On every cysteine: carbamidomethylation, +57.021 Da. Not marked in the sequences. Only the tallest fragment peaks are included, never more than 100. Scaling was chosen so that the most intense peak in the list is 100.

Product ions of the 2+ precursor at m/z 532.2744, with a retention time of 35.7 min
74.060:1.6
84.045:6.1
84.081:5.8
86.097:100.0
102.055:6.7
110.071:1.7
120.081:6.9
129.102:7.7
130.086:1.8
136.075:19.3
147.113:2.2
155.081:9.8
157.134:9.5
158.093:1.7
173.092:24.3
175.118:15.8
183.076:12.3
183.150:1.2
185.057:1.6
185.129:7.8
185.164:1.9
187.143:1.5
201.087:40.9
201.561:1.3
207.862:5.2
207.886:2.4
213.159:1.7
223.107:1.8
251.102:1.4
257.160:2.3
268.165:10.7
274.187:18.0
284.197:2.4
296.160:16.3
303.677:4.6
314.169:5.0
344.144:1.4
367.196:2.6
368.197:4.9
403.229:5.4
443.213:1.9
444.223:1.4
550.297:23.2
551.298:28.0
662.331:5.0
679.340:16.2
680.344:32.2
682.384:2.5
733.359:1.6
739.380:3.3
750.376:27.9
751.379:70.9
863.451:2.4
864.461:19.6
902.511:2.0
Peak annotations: 84.045 Imm-E-H2O, 86.097 Imm-L/I, 102.055 a1, 120.081 Imm-F, 157.134 int(AI-CO), 158.093 y1-NH3, 173.092 a2, 175.118 y1, 183.076 b2-H2O, 185.129 int(AI), 201.087 b2, 257.160 y2-NH3, 274.187 y2, 296.160 b3-H2O, 314.169 b3, 367.196 b4-H2O, 403.229 y3, 550.297 y4, 679.340 y5, 750.376 y6
Possible sequences:
1) EAIAEFEVR 0.99
Monoisotopic mass: 1062.5346 Da | Error: -0.3 ppm | Explained intensity: 57% | Residues the ladder does not order: E1-A2

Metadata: The material is from Burkholderia sp. H5.7(2011). Cell pellets lysed in SDS buffer with freeze-thaw and bead beating; SDS-PAGE lanes cut into four sections, in-gel trypsin digestion; nanoLC C18 60 min gradient, Q Exactive HF data-dependent MS/MS; three technical replicates. Conditions of this sample: strain: SRS-46; genome: SAMN08567954; material: cells; treatment: untreated (no uranium); dose: 0 µM uranium; time: 1 day; medium: 4 M medium with 0.04% yeast extract. The digestion used trypsin.